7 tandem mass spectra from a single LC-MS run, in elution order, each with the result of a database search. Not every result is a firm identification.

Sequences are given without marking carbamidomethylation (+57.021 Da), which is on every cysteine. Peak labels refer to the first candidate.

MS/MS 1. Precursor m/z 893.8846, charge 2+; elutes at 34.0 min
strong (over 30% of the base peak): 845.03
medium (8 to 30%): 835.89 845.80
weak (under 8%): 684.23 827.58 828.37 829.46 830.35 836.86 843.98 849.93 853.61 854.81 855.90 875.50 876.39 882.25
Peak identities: 845.03: p-98^2+
Suggested sequence: RGPGAAGPGAS(ph)GSGHGEER (possible, 50%); RGPGAAGPGASGS(ph)GHGEER (unlikely, 10%)

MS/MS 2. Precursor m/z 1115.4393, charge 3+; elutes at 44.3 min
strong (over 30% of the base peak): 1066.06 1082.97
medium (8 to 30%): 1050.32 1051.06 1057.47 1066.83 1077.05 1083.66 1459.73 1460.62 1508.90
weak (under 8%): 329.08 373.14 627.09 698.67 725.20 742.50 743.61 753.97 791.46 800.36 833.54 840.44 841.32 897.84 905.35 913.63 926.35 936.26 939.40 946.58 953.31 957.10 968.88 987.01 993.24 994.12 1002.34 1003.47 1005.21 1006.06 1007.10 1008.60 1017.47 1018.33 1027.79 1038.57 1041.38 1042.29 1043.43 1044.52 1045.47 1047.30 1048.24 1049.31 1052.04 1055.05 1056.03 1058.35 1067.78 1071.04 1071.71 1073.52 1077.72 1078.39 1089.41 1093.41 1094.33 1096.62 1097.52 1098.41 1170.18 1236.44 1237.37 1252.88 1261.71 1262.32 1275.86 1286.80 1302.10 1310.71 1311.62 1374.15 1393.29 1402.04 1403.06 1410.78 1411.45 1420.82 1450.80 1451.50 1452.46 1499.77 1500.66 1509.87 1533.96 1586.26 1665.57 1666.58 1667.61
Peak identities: 329.08: y3 +PGR; 1055.05: y19^2+; 936.26: b8; 1050.32: b9 +N; 1236.44: b11 +AD; 1665.57: b15; 1310.71: b23^2+; 1508.90: b27^2+; 1057.47: b29^3+ +PG; 1261.71: b23-98^2+; 1402.04: b26-98^2+; 1459.73: b27-98^2+; 1082.97: p-98^3+; 1237.37: b11 isotope; 1666.58: b15 isotope
Suggested sequence: LSLQHTQQNADGQEDGES(ph)ERNSDGS(ph)GDPGR (likely, 65%); LSLQHTQQNADGQEDGESERNS(ph)DGS(ph)GDPGR (unlikely, 20%)
Protein match: Carboxyl-terminal PDZ ligand of neuronal nitric oxide synthase protein (Nos1ap, Q9D3A8)

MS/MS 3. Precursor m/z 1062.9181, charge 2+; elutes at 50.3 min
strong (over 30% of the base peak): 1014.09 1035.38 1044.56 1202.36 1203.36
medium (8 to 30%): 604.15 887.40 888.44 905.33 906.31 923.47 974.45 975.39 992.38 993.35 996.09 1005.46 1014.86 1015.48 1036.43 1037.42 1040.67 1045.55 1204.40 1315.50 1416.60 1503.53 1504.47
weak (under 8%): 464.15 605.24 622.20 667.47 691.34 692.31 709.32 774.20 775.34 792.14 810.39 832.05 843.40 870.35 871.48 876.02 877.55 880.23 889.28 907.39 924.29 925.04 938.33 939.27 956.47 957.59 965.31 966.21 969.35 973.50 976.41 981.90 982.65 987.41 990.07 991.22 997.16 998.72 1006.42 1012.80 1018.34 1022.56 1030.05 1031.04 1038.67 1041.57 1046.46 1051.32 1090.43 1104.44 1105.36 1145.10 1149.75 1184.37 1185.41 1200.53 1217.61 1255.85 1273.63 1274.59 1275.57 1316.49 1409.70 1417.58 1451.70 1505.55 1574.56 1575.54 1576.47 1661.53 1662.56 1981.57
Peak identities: 938.33: y8; 1035.38: y9 +P; 1202.36: y10 +S(ph); 1315.50: y11 +I; 1416.60: y12 +T; 1503.53: y13 +S; 1574.56: y14 +A; 1661.53: y15 +S; 1005.46: y18^2+ +YNA; 464.15: b4; 622.20: b6 +SA; 709.32: b7 +S; 810.39: b8 +T; 923.47: b9 +I; 1090.43: b10 +S(ph); 1018.34: y9-17; 1104.44: y10-98; 1184.37: y10-18; 1217.61: y11-98; 604.15: b6-18; 691.34: b7-18; 792.14: b8-18; 905.33: b9-18; 992.38: b10-98; 1273.63: b13-98; 1014.09: p-98^2+; 924.29: b9 isotope; 1036.43: y9 isotope; 1203.36: y10 isotope; 1274.59: b13-98 isotope; 1316.49: y11 isotope; 1417.58: y12 isotope; 1504.47: y13 isotope; 1575.54: y14 isotope; 1662.56: y15 isotope
Suggested sequence: DYNASASTIS(ph)PPSSM(ox)EEDK (confident, 98%)
Precursor mass error: -1.2 ppm
Protein match: Microtubule-associated protein 1B (Map1b, P14873)
Stretches of unproven order: Y2-A4, P12-K19

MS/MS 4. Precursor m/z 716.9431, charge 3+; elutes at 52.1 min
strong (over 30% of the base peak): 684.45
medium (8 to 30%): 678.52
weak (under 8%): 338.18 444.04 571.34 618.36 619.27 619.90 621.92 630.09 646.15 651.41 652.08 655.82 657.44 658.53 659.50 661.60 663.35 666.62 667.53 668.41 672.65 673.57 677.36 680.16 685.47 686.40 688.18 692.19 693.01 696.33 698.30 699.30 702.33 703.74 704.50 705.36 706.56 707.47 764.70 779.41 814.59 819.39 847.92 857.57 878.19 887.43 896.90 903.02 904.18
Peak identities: -
Suggested sequence: not identified

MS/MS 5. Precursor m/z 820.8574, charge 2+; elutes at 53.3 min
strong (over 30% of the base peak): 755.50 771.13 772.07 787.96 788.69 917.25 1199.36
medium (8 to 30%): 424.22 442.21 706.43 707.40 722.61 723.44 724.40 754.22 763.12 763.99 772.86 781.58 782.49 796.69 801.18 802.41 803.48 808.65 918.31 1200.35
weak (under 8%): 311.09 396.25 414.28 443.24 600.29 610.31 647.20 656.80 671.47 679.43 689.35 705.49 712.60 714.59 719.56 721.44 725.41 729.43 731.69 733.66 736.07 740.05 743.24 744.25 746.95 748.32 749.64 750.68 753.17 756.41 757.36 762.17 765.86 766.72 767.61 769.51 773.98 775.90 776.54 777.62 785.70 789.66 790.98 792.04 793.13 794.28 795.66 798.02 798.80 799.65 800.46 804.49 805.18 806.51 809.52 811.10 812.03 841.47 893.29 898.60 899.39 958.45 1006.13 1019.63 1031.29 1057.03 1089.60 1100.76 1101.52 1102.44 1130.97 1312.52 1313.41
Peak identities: 917.25: y9; 1031.29: y10 +N; 1199.36: y12 +PA; 1312.52: y13 +L; 442.21: b5; 610.31: b7 +PA; 311.09: b4-18; 424.22: b5-18; 707.40: b8-17; 958.45: b11-17; 414.28: a5; 706.43: y14^2+ or b8-18; 772.07: p-98^2+; 443.24: b5 isotope; 918.31: y9 isotope; 1200.35: y12 isotope; 1313.41: y13 isotope
Suggested sequence: GATVLPANPPGS(ph)AGS(ph)GK (confident, 99%)
Precursor mass error: -0.3 ppm
Protein match: Oxysterol-binding protein 1 (Osbp, Q3B7Z2)
Stretches of unproven order: G1-V4, P6-A7, P9-K17

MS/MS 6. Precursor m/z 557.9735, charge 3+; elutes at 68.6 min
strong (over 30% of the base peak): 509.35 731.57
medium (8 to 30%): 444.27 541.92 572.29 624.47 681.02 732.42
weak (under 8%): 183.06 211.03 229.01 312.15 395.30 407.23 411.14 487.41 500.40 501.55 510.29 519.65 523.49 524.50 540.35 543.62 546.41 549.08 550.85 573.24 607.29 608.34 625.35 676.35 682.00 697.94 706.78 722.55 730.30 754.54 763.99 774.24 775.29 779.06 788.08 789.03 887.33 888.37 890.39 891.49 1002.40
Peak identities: -
Suggested sequence: none found

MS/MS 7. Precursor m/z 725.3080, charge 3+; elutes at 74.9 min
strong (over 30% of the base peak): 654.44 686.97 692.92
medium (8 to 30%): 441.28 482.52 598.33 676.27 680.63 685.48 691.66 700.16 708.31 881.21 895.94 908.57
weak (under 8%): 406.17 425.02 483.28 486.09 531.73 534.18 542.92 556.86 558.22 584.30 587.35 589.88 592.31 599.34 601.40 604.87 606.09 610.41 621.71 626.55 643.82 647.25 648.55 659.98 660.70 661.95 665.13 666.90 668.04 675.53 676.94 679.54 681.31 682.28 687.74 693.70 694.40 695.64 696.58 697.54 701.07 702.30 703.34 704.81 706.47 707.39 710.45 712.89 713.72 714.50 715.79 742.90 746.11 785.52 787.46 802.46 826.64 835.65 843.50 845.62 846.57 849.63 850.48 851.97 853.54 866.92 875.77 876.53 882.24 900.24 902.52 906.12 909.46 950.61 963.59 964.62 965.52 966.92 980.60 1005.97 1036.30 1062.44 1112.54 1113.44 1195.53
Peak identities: 685.48: y5; 881.21: y7 +PV; 441.28: y7^2+; 1062.44: y8 +T(ph); 908.57: y14^2+; 601.40: b5; 1112.54: b9; 587.35: y5-98; 654.44: y16-98^3+; 1195.53: b10-98; 598.33: b10-98^2+; 686.97: b11-18^2+ or y16^3+; 692.92: p-98^3+; 882.24: y7 isotope; 1113.44: b9 isotope
Suggested sequence: DGWNQNHFIT(ph)PVS(ph)TLER (possible, 60%); DGWNQNHFIT(ph)PVST(ph)LER (unlikely, 35%)
Protein match: Plakophilin-4 (Pkp4, Q68FH0)

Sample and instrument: Species of origin: Mus musculus. Experimental condition: material: hippocampus; time: 9 months of age; extract: TiO2-enriched phosphopeptides. The sample was digested using trypsin. Instrument: LTQ Orbitrap Elite (fragmentation by CID). Fragment m/z values are accurate only to about 0.5.